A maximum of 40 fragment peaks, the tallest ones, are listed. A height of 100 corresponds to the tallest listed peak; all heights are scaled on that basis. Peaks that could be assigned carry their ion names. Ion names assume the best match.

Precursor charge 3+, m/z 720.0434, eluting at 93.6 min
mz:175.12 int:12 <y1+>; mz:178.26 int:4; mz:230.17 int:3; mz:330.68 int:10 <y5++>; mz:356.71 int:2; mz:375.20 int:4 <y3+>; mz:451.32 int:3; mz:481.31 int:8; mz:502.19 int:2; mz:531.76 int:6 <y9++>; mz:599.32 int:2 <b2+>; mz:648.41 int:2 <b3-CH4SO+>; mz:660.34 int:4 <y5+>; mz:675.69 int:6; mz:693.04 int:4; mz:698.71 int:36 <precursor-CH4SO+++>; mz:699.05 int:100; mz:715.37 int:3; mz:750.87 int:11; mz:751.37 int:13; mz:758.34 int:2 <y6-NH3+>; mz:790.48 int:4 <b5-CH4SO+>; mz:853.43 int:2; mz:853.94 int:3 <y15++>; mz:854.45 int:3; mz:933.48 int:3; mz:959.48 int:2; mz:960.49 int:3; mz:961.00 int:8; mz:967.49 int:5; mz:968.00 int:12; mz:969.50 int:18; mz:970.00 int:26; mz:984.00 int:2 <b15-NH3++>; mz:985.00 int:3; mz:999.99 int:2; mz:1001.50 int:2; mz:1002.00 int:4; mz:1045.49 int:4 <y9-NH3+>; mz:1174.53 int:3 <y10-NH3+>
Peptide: (+304.21)-M(+15.99)FLAALESSLDREAER, 90%
Modified residues: a TMTpro tag on the N-terminus and oxidation on M1 | Elemental formula: C86[13C]7H153N23[15N]2O31S | Intensity explained: 27% | Backbone bonds with an ion: 6 of 15 | Residues whose order the peaks leave open: L3-E7, S8-D11, R12-E13, A14-E15

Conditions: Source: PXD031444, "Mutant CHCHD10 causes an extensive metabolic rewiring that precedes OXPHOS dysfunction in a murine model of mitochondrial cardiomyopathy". The biological material was derived from Mus musculus. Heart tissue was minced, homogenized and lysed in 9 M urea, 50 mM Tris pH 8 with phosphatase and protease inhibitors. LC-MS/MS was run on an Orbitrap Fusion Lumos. Sample conditions: material: heart. Proteolysis: trypsin. The measurements used Orbitrap Fusion Lumos as the mass spectrometer and HCD for fragmentation.